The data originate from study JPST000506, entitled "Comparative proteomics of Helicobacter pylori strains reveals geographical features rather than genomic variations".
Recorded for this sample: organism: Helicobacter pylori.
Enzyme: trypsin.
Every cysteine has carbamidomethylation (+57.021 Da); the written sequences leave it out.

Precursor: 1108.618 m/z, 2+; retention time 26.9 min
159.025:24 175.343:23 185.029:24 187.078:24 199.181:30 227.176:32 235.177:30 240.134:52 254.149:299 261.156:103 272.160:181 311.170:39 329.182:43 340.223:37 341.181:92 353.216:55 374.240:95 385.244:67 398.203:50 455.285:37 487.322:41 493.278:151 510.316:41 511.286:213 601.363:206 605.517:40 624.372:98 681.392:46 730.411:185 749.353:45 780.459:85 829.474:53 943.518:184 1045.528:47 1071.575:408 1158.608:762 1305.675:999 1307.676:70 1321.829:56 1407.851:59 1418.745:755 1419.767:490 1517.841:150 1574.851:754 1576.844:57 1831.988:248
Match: ASLIGSIGVIFSGANVENLLNK 0.99
Matched intensity: 69% | Measured neutral mass: 2215.221 Da | Order not fixed by the main ion series: A1-L3, G5-I7, V9-I10, G13-A14, N21-K22
Peaks accounted for: 199.181 int. LI-28, 227.176 int. LI, 254.149 b3-18, 261.156 y2, 272.160 b3, 374.240 y3, 385.244 b4, 487.322 y4, 511.286 b6-18, 601.363 y5, 624.372 b7-18, 681.392 b8-18, 730.411 y6, 780.459 b9-18, 829.474 y7, 943.518 y8, 1071.575 y10, 1158.608 y11, 1305.675 y12, 1517.841 y14, 1574.851 y15, 1831.988 y18